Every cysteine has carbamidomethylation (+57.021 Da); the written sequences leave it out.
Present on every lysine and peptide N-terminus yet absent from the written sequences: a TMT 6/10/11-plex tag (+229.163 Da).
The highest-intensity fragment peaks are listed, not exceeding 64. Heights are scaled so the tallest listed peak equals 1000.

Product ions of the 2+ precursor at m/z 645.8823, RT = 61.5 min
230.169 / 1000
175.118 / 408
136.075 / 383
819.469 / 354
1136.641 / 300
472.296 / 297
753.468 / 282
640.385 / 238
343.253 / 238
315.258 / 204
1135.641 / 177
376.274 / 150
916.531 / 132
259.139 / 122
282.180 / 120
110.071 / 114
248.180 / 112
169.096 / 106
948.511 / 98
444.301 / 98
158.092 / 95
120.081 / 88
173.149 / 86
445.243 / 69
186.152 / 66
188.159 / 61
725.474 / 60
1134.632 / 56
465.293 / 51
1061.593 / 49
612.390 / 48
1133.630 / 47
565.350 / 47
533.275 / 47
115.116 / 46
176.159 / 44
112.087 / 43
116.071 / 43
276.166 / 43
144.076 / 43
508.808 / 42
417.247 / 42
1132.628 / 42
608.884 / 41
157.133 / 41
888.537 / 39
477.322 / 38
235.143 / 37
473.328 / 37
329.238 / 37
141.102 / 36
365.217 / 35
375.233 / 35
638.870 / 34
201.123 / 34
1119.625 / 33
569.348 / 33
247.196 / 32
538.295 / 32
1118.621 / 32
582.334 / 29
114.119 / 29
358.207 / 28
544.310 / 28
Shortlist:
#1 LEPAIYVTR 0.99
Elemental formula: C57[13C]4H100N13[15N]O16
Theoretical neutral mass: 1289.7546 Da
Matched intensity: 68%
Bonds covered: 8 of 8
Source protein: Proliferation marker protein Ki-67 (Mki67, E9PVX6)
Position in protein: 2370-2378
Organism: Mus musculus
Fragment annotation:
175.118,y1
276.166,y2
375.233,y3
538.295,y4
819.469,y7
948.511,y8
343.253,b1
472.296,b2
569.348,b3
640.385,b4
753.468,b5
916.531,b6
158.092,y1-17
259.139,y2-17
358.207,y3-17
315.258,a1
444.301,a2
612.390,a4
725.474,a5
888.537,a6
141.102,int. PA-28
169.096,int. PA
201.123,int. VT
282.180,int. PAI
445.243,int. PAIY
544.310,int. PAIYV
112.087,imm. R-17
136.075,imm. Y
230.169,tag ion

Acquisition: Origin (species): Mus musculus. The sample: material: CD4+ T cell blasts; extract: streptavidin affinity purification; mixed: p110δ-AviTag vs control pull-down, unstimulated vs TCR-stimulated. Cleaved with trypsin. Instrument and fragmentation method: Q Exactive Plus, HCD.